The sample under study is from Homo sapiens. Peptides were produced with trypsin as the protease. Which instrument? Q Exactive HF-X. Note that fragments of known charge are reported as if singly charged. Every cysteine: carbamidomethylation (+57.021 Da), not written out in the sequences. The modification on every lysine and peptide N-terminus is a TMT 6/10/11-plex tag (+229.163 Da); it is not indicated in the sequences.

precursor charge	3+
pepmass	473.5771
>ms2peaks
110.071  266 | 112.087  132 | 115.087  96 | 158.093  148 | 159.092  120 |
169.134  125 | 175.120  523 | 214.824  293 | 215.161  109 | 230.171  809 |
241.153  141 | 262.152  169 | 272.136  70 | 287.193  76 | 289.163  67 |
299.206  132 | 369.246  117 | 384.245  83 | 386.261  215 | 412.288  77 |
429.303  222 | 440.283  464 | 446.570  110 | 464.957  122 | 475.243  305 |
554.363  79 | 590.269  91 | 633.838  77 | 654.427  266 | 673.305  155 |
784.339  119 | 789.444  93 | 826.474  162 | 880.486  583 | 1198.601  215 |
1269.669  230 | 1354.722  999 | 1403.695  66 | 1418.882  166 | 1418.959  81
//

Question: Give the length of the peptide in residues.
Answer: The peptide is 9 residues long.

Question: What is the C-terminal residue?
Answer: Arginine, R.

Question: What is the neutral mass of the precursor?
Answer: The m/z less the proton mass (1.00728), all multiplied by 3, is 1417.709 Da.

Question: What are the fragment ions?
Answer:
  175.120 y1
  289.163 y2
  475.243 y3
  590.269 y4
  554.363 b3
  158.093 y1-NH3
  272.136 y2-NH3
  673.305 y5-CH4SO
  440.283 b2-NH3
  880.486 b6-CH4SO
  112.087 immonium R-NH3
  159.092 immonium W
  230.171 intact tag

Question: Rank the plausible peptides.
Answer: RAPQM[+15.9949]DWNR, very strong, 99%